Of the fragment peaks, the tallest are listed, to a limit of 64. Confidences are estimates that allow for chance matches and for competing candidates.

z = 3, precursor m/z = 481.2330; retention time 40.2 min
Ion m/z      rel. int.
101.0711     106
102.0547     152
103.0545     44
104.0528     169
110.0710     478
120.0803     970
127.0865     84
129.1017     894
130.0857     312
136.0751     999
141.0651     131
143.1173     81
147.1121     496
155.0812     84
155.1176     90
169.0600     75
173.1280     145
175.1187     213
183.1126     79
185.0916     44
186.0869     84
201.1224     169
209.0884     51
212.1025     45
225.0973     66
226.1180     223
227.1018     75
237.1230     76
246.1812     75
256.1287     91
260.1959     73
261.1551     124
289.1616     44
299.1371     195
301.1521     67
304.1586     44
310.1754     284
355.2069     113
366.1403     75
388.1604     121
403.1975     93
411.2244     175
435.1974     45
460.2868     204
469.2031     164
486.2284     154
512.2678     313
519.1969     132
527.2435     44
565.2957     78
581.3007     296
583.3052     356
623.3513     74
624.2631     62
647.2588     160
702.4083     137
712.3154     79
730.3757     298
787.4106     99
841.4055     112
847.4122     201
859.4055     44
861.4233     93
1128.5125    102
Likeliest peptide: ANKDGPEFATTYK
Estimated confidence: probable
Mods: none
Mass error: -7.9 ppm
Share of listed intensity explained: 56%
Cleavages seen: 9 of 12
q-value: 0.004
Neutral mass: 1440.677 Da
Peptide ends: one end was not made by the enzyme
Residues whose order the peaks leave open: A1-N2, D4-G5, P6-E7
Assigned peaks:
102.0547	Imm-E
120.0803	Imm-F
127.0865	GP-CO internal
129.1017	y1-H2O
130.0857	y1-NH3
136.0751	Imm-Y
147.1121	y1
155.0812	GP internal
169.0600	b2-NH3
186.0869	b2
227.1018	PE internal
310.1754	y2
411.2244	y3
469.2031	b5-NH3
486.2284	b5
512.2678	y4
565.2957	y5-H2O
583.3052	y5
712.3154	b7
730.3757	y6
841.4055	y7-H2O
1128.5125	y10

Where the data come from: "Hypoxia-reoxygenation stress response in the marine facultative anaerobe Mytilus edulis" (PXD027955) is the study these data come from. The sample analysed here came from Mytilus edulis. The sample: material: digestive gland mitochondria; extract: phosphoprotein enrichment; treatment: hypoxia-reoxygenation (10 min anoxia, 15 min reoxygenation). Digestion enzyme: trypsin. Spectra were acquired on Q Exactive.